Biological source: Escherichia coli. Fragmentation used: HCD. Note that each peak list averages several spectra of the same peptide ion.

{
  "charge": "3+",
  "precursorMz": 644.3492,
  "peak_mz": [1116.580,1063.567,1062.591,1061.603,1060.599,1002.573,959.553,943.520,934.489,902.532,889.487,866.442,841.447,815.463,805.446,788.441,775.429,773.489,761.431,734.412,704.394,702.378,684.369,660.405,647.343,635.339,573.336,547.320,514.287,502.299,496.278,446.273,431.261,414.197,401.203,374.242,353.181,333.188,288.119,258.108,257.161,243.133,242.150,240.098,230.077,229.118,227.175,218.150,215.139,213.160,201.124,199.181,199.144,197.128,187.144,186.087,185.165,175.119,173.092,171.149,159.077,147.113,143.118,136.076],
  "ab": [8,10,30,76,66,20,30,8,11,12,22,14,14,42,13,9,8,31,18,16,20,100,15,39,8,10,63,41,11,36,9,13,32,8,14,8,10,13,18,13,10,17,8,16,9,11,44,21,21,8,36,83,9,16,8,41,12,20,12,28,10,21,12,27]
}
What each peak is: y1 147.113, y2 218.150, y4 374.242, y5 431.261, y6 502.299, y7 573.336, y8 702.378, y9 815.463, y10 943.520, b2 229.118, b6 788.441, b9 1116.580, y8-H2O 684.369, a2 201.124, int AGG 186.087
Candidate sequences:
1. DLGK[Hex]LVAEQIEAAGGVAK 99%
Modifications: a hexose on K4
Formula: C83H143N21O31
Source protein: Dihydroxy-acid dehydratase (ilvD, P05791)
Position in protein: 55-72
Taxon: Escherichia coli